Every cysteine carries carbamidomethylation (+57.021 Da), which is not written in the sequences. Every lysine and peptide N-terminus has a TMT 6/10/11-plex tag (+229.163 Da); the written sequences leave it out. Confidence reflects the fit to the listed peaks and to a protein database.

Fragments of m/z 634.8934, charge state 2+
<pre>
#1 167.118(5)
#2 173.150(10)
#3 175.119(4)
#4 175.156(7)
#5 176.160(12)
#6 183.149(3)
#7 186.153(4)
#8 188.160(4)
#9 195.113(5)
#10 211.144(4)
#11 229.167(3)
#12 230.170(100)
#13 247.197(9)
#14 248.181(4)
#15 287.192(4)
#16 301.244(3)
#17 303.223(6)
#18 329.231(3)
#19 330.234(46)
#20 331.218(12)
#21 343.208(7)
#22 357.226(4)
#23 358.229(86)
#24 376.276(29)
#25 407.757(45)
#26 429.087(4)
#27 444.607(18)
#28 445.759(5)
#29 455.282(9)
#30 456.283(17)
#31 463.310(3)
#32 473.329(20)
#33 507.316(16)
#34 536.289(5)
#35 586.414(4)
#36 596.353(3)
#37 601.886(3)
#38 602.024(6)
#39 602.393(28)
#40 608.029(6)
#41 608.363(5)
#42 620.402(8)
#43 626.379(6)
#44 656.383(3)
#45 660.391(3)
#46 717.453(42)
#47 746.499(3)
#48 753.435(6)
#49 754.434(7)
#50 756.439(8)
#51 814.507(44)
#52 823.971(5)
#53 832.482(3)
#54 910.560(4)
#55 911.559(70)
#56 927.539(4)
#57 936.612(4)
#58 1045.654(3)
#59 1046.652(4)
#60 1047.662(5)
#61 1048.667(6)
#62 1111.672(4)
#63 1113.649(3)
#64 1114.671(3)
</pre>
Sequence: QPPPLMK
Estimated confidence: very strong, 99%
Formula: C53[13C]8H103N11[15N]2O13S
Precursor error: -0.4 ppm
Share of listed intensity explained: 69%
Backbone bonds with an ion: 6 of 6
From protein: Tumor protein p53-inducible protein 11 (Tp53i11, B3DMA0)
Position in protein: 5-11
Neutral mass: 1267.772 Da
Fragment matches:
ion	m/z
internal PP-CO	167.118
internal PL-CO	183.149
internal PP	195.113
internal PL	211.144
tag ion	230.170
a(1)	330.234
b(1)	358.229
y(1)	376.276
y(5)++	407.757
b(2)	455.282
y(6)++	456.283
y(2)	507.316
internal PPPLM	536.289
y(3)-H2O	602.393
y(3)	620.402
prec-NH3++	626.379
y(4)	717.453
y(5)	814.507
y(6)	911.559

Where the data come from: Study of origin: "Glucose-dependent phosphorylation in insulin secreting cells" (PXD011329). Material from Rattus norvegicus was analysed. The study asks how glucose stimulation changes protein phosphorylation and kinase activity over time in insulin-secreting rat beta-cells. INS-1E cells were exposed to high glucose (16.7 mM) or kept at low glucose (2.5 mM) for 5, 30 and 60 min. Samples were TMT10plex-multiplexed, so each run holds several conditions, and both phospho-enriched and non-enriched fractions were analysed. Recorded for this sample: strain: INS-1E; material: cell lysate; medium: Krebs-Ringer bicarbonate HEPES buffer; multiplexed conditions: high glucose 16.7 mM and low glucose 2.5 mM at 5, 30 and 60 min. The peptides come from proteins digested with trypsin. Run on LTQ Orbitrap Elite.